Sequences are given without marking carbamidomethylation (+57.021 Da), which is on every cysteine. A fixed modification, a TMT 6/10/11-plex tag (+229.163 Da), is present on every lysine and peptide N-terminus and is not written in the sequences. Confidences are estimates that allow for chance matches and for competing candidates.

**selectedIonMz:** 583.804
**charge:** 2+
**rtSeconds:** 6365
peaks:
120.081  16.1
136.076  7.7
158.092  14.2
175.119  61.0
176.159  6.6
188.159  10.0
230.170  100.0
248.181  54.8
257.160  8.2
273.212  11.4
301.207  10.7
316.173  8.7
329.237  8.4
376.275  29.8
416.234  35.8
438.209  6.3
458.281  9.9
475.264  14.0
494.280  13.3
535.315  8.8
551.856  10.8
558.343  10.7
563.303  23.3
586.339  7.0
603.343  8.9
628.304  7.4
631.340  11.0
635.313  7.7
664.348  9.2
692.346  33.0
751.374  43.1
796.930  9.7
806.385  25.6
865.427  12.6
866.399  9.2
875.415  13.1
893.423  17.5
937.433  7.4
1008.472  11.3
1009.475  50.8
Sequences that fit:
1. ADFENSVR [99%]
Formula: C47[13C]4H80N13[15N]O17
Calculated mass: 1165.5930 Da
Matched intensity: 60%
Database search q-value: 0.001
From protein: Antiviral innate immune response effector IFIT1 (IFIT1, P09914)
Measured neutral mass: 1165.593 Da
Peptide ends: one end was not made by the enzyme
Residues whose order the peaks leave open: none
Identified fragments: {"y1": 175.119, "y4": 475.264, "y6": 751.374, "y7": 866.399, "b1": 301.207, "b2": 416.234, "b3": 563.303, "b4": 692.346, "b5": 806.385, "b6": 893.423, "y1-NH3": 158.092, "y2-NH3": 257.160, "b6-H2O": 875.415, "a1": 273.212, "a4": 664.348, "a6": 865.427, "imm F": 120.081, "whole tag": 230.170}

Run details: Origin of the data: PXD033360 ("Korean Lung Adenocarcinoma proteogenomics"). The sample was prepared from Homo sapiens. Sample conditions: material: lung tissue; clinical group: never-smoker lung adenocarcinoma without EGFR or ALK alteration; extract: tryptic peptides, high-pH reversed-phase fraction, global proteome; fraction: 20. Digested with trypsin. The fragmentation method was HCD, and the measurements were made on Q Exactive.